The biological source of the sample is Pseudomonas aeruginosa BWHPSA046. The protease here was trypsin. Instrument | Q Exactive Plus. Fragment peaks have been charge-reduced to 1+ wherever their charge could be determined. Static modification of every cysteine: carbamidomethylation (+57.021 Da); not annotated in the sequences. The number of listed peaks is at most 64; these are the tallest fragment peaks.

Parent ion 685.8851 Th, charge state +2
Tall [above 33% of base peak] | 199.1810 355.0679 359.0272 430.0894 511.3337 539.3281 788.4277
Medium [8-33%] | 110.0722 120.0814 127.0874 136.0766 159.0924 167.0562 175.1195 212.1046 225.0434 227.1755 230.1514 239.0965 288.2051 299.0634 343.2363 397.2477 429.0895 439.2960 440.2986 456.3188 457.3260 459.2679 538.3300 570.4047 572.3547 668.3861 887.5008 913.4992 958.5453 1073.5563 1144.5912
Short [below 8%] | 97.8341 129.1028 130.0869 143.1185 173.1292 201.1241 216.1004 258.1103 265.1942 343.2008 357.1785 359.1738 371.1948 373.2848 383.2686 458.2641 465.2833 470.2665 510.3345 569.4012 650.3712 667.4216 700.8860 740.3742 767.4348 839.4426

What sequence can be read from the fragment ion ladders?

Given a precursor m/z of 685.8851 and a charge of 2+, the neutral mass equals 1369.756 Da.

y ions: C-terminus first, starting mass water plus a proton (19.018):
y1 175.1195: +156.1017 = R
y2 288.2051: +113.0856 = L/I
y? 788.4277: +500.2226 = a stretch of undetermined residues
y? 887.5008: +99.0731 = V
y? 958.5453: +71.0445 = A
y? 1073.5563: +115.0110 = D
y? 1144.5912: +71.0349 = A
Step from the last y ion to MH+: 226.17 = tentatively L/I + L/I

Partial sequence: [226.17 Da]ADAV[500.2226 Da]LR. L = Leu or Ile.

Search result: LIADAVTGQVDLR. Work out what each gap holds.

226.17 Da is LI, whose residues add up to 226.168.
500.2226 Da is TGQVD, whose residues add up to 500.223.
The whole peptide comes to 1369.757 Da, against 1369.756 measured.

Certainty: near certain
Interpreted peaks:
175.1195  y1
288.2051  y2
788.4277  y7
887.5008  y8
958.5453  y9
1073.5563  y10
1144.5912  y11
227.1755  b2
199.1810  a2
258.1103  internal ADA
357.1785  internal ADAV
371.1948  internal IADA